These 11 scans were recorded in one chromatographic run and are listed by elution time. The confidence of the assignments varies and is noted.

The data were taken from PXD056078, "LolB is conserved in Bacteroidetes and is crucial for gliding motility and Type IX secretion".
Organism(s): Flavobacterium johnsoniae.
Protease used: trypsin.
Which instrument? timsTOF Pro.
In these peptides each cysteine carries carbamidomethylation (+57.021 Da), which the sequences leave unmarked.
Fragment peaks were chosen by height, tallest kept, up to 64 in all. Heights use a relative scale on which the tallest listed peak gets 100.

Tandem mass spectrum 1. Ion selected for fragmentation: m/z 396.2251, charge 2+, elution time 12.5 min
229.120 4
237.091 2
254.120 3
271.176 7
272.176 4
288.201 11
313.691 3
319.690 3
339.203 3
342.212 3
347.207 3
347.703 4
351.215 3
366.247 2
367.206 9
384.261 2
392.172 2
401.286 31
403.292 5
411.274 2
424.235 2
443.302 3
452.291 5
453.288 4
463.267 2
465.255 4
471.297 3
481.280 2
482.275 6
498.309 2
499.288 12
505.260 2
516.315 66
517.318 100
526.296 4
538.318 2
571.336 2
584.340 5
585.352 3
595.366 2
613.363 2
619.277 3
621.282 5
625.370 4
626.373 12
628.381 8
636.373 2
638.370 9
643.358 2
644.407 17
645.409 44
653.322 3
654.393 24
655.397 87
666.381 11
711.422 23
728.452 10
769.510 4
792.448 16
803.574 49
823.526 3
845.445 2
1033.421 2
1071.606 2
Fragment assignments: 271.176 [y2-NH3] | 288.201 [y2] | 384.261 [y3-NH3] | 401.286 [y3] | 498.309 [y4-H2O] | 499.288 [y4-NH3] | 516.315 [y4]
Likeliest peptide: AFGDIIR (confidence 40%); AFGIDIR (confidence 35%)
The peaks leave doubt about the order of one residue pair.
Observed mass: 790.436 Da

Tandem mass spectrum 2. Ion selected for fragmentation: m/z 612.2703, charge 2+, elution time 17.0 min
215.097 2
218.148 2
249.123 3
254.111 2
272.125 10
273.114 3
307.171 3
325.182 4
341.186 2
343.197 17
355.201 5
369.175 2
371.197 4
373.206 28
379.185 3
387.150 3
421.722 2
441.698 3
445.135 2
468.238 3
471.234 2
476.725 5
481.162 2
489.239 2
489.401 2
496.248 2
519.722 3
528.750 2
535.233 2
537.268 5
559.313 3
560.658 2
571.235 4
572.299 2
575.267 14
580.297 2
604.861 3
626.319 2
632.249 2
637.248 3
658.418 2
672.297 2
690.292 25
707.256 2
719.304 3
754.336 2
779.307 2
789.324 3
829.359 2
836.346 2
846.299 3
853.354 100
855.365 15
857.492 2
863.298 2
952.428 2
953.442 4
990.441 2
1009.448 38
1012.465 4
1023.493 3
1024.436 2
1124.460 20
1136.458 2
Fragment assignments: 254.111 [b3-H2O] | 272.125 [b3] | 343.197 [a4] | 355.201 [y3-H2O] | 371.197 [b4] | 373.206 [y3] | 476.725 [y8 2+] | 575.267 [y5] | 690.292 [y6] | 836.346 [y7-NH3] | 853.354 [y7] | 952.428 [y8] | 1009.448 [y9] | 1124.460 [y10]
Likeliest peptide: VDGVYDSDPEK (confidence 90%)
Mods: none | Chemical formula: C52H78N12O22 | Observed mass: 1222.526 Da

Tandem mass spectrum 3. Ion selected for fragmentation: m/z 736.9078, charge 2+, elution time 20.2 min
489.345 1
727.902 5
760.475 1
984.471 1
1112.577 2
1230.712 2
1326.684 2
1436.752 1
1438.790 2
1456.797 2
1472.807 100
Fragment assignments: 489.345 [y4] | 727.902 [precursor-H2O 2+] | 760.475 [y6] | 984.471 [b8] | 1112.577 [b9] | 1230.712 [y10] | 1326.684 [b11] | 1472.807 [precursor]
Likeliest peptide: NQLELDRDKLTK (confidence 90%)
Mods: none | Chemical formula: C62H109N19O22 | Observed mass: 1471.801 Da

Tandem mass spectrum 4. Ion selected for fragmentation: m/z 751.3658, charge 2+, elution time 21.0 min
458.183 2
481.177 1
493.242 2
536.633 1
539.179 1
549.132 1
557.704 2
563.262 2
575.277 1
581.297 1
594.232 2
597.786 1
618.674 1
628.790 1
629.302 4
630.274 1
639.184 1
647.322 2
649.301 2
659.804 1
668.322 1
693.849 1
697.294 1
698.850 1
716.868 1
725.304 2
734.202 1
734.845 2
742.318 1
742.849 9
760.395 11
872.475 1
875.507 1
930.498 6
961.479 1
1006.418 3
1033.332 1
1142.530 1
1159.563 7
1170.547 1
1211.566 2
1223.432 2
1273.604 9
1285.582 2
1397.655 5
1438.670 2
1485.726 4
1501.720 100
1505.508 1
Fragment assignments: 597.786 [b11-H2O 2+] | 628.790 [y11-NH3 2+] | 629.302 [y5-H2O] | 630.274 [y5-NH3] | 693.849 [y12 2+] | 725.304 [b7-NH3] | 742.849 [precursor-NH3 2+] | 760.395 [y6] | 930.498 [y8] | 1142.530 [y10-NH3] | 1159.563 [y10] | 1273.604 [y11] | 1501.720 [precursor]
Likeliest peptide: DLNNDGIINDKDR (confidence 99%)
Mods: none | Chemical formula: C60H100N20O25 | Observed mass: 1500.717 Da

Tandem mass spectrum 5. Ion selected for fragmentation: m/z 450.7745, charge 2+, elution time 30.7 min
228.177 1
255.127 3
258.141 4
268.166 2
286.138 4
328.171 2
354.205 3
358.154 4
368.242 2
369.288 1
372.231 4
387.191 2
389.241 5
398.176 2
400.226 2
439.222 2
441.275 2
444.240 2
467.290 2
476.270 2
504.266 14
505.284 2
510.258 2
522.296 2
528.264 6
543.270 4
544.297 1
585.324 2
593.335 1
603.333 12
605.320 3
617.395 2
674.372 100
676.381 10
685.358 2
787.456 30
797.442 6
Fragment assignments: 286.138 [AVD internal] | 389.241 [y3] | 504.266 [y4] | 585.324 [y5-H2O] | 603.333 [y5] | 674.372 [y6] | 787.456 [y7]
Likeliest peptide: IIAVDLEK (confidence 99%)
Mods: none | Chemical formula: C41H73N9O13 | Observed mass: 899.534 Da

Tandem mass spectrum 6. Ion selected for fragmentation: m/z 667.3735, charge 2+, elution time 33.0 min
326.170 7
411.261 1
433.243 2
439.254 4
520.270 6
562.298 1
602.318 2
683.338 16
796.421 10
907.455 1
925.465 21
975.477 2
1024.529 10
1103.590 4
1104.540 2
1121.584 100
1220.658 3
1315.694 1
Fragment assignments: 326.170 [PVE internal] | 433.243 [y4] | 439.254 [PVEI internal] | 520.270 [y5] | 602.318 [y11-NH3 2+] | 683.338 [y6] | 796.421 [y7] | 907.455 [y8-H2O] | 925.465 [y8] | 1024.529 [y9] | 1103.590 [y10-H2O] | 1121.584 [y10] | 1220.658 [y11]
Likeliest peptide: IVPVEIYSTNAK (confidence 99%)
Mods: none | Chemical formula: C61H100N14O19 | Observed mass: 1332.732 Da

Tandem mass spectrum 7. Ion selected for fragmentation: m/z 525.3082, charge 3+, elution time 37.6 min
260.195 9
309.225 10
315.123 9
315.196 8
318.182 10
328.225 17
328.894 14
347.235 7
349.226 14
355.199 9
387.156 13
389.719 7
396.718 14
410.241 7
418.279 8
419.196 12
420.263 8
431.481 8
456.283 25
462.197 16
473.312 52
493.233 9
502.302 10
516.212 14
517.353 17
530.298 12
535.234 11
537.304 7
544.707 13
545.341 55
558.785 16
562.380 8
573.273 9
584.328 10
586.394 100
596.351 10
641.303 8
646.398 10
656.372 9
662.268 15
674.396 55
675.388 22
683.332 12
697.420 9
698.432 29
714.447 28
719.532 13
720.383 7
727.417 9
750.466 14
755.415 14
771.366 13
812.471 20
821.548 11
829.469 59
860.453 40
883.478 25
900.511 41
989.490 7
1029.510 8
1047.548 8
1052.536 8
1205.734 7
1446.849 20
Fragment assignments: 260.195 [y2] | 309.225 [b3-H2O] | 318.182 [VFA internal] | 456.283 [y4-NH3] | 473.312 [y4] | 545.341 [b5] | 586.394 [y5] | 656.372 [b6-H2O] | 674.396 [b6] | 697.420 [y6-NH3] | 714.447 [y6] | 727.417 [b7-H2O] | 829.469 [y7] | 860.453 [b8] | 883.478 [y8-NH3] | 900.511 [y8]
Likeliest peptide: KVVFAEADQLNVLK (confidence 99%)
Mods: none | Chemical formula: C72H120N18O21 | Observed mass: 1572.903 Da

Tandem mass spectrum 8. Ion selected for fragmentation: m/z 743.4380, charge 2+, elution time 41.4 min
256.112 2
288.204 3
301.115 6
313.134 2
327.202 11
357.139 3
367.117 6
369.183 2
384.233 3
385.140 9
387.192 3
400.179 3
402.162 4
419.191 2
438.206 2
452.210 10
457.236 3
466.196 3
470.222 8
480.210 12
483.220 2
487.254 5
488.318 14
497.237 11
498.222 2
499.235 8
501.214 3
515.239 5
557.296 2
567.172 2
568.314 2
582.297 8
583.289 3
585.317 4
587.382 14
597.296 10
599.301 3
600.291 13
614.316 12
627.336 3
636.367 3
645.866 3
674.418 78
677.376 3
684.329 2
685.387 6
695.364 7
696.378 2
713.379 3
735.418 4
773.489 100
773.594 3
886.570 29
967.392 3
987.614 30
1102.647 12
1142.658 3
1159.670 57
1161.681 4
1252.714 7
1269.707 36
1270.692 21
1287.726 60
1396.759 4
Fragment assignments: 288.204 [y2] | 301.115 [QGD internal] | 327.202 [b3] | 400.179 [VQGD internal] | 402.162 [QGDT internal] | 488.318 [y4] | 582.297 [b6-H2O] | 587.382 [y5] | 600.291 [b6] | 674.418 [y6] | 685.387 [y13-NH3 2+] | 695.364 [b7-H2O] | 713.379 [b7] | 773.489 [y7] | 886.570 [y8] | 987.614 [y9] | 1102.647 [y10] | 1142.658 [y11-NH3] | 1159.670 [y11] | 1269.707 [y12-H2O] | 1270.692 [y12-NH3] | 1287.726 [y12]
Likeliest peptide: VVQGDTIVSVSIIR (confidence 99%)
Mods: none | Chemical formula: C65H116N18O21 | Observed mass: 1484.861 Da

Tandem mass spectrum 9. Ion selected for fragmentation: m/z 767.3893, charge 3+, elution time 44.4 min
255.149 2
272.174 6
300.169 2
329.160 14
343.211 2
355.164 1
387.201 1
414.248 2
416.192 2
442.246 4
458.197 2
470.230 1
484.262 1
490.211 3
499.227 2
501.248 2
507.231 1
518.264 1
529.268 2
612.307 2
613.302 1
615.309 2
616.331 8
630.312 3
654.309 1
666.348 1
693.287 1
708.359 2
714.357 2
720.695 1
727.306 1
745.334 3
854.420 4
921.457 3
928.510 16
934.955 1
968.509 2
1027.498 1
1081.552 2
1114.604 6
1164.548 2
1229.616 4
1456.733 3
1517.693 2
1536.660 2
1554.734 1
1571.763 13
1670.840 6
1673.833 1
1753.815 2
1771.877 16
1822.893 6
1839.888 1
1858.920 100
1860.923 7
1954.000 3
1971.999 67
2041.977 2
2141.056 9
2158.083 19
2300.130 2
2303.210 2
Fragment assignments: 272.174 [WI-CO internal] | 300.169 [WI internal] | 329.160 [b3] | 387.201 [WIS internal] | 414.248 [a4] | 442.246 [b4] | 529.268 [b5] | 612.307 [b6-H2O] | 615.309 [y11 2+] | 616.331 [y6] | 630.312 [b6] | 921.457 [y17-NH3 2+] | 928.510 [y9] | 1114.604 [y10] | 1229.616 [y11] | 1456.733 [y13] | 1554.734 [y14-NH3] | 1571.763 [y14] | 1670.840 [y15] | 1771.877 [y16] | 1858.920 [y17] | 1954.000 [y18-H2O] | 1971.999 [y18] | 2141.056 [y19-NH3] | 2158.083 [y19]
Likeliest peptide: AAWISTVDNIDWPSKPGLSDK (confidence 99%)
Mods: none | Chemical formula: C104H158N26O33 | Observed mass: 2299.146 Da

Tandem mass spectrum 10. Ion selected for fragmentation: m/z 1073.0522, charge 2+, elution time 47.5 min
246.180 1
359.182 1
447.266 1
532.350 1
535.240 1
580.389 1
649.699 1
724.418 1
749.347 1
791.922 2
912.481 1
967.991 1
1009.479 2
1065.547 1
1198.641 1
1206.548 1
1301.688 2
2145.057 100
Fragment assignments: 246.180 [y2] | 791.922 [y15 2+] | 1301.688 [y12]
Likeliest peptide: GNDYLPLAPAHTLMNGFSVK (confidence 60%)
Observed mass: 2144.090 Da

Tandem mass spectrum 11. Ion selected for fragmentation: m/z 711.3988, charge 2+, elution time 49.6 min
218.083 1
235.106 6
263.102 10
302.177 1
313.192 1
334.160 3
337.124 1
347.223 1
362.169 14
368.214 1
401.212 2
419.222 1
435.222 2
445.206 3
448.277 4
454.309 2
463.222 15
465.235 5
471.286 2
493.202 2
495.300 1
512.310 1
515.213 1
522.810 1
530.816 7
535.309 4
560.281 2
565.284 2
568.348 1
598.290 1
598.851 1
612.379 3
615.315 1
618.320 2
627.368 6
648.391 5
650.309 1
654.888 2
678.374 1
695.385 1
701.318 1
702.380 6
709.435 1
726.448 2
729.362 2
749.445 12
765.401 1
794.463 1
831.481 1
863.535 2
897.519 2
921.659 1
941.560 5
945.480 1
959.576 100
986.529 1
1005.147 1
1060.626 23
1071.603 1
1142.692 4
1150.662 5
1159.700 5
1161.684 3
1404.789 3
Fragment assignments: 235.106 [a2] | 263.102 [b2] | 347.223 [y3] | 362.169 [b3] | 435.222 [a4] | 445.206 [b4-H2O] | 448.277 [y4] | 463.222 [b4] | 471.286 [y9-H2O 2+] | 512.310 [PLTLS internal] | 530.816 [y10 2+] | 535.309 [y5] | 560.281 [b5] | 648.391 [y6] | 702.380 [precursor-H2O 2+] | 749.445 [y7] | 941.560 [y9-H2O] | 959.576 [y9] | 1060.626 [y10] | 1159.700 [y11]
Likeliest peptide: DFVTPLTLSTLSK (confidence 99%)
Mods: none | Chemical formula: C65H108N14O21 | Observed mass: 1420.783 Da